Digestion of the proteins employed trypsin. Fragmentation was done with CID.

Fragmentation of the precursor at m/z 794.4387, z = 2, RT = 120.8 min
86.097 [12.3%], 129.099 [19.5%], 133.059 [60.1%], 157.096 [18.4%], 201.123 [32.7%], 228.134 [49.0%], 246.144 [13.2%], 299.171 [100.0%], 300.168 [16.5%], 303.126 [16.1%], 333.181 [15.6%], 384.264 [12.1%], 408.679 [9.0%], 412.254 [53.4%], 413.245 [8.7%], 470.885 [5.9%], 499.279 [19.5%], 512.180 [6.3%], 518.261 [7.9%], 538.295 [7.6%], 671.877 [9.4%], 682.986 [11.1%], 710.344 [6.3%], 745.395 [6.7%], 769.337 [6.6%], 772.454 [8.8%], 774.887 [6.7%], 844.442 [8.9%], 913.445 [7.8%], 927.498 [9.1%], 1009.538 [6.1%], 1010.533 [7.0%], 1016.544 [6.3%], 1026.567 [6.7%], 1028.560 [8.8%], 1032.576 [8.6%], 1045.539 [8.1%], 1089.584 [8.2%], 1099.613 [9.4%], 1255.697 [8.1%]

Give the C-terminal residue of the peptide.
Residue: asparagine (N).

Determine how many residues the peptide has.
It contains 15 residues.

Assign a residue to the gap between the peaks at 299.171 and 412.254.
The step is 113.083; leucine or isoleucine (L/I) has residue mass 113.084 and matches it.

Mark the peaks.
mz,ion
299.171,b3
133.059,y1
412.254,b4
228.134,b2
201.123,internal IS
499.279,b5
157.096,b1
333.181,y3
246.144,y2
86.097,immonium L/I
772.454,y7
1032.576,y9
1089.584,y10
1255.697,b12
538.295,b6-H2O

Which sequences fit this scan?
(+43.01)-IAAISGPYLNLVSLN (90%)

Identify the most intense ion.
The peak at m/z 299.171 belongs to b3, i.e. the first 3 residues (IAA), charge 1+.

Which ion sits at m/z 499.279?
m/z 499.279 represents b5, namely the first 5 residues (IAAIS), charge 1+.

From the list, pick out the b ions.
b1, b2, b3, b4, b5 and b12.